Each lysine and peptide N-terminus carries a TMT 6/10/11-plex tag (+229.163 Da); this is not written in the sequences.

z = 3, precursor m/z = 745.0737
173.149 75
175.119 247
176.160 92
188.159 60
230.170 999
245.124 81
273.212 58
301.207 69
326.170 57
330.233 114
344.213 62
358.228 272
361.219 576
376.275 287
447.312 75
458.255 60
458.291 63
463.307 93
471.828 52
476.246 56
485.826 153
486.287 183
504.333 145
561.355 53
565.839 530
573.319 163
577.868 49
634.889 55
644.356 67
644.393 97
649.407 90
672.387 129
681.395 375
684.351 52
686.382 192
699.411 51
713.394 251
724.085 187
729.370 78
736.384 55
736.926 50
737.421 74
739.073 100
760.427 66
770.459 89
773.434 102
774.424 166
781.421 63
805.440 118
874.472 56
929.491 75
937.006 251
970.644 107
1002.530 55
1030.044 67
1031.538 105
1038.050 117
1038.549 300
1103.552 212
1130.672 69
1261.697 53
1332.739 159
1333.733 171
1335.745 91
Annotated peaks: 175.12 y1 | 361.22 y3 | 476.25 y4 | 686.38 y6 | 1130.67 y8 | 565.84 y8^2 | 781.42 y13^2 | 874.47 y15^2 | 358.23 b1 | 486.29 b2 | 573.32 b3 | 672.39 b4 | 773.43 b5 | 1103.55 b9 | 774.42 b11^2 | 937.01 b14^2 | 245.12 y2-17 | 929.49 y16-18^2 | 330.23 a1 | 458.29 a2 | 644.39 a4 | 739.07 p-18^3 | 326.17 internal PID | 230.17 whole tag
Call: QQSVTGSADSKPIDVSR [0.99]
Chemical formula: C88[13C]8H163N25[15N]2O33
Calculated monoisotopic mass: 2232.2116 Da
Error: -5.5 ppm
Backbone bonds with an ion: 10 of 16
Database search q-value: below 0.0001
Residues the ladder does not order: G6-D9, S10-K11, P12-I13, V15-S16

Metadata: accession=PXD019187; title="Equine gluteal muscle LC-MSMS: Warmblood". The sample is from Equus caballus. Sample conditions: strain: Warmblood; material: gluteus medius muscle; mixed groups: myofibrillar myopathy and control horses in one TMT10 set; extract: RIPA buffer protein extract, tryptic peptides. The sample was digested using trypsin. Instrument for these spectra: Q Exactive HF.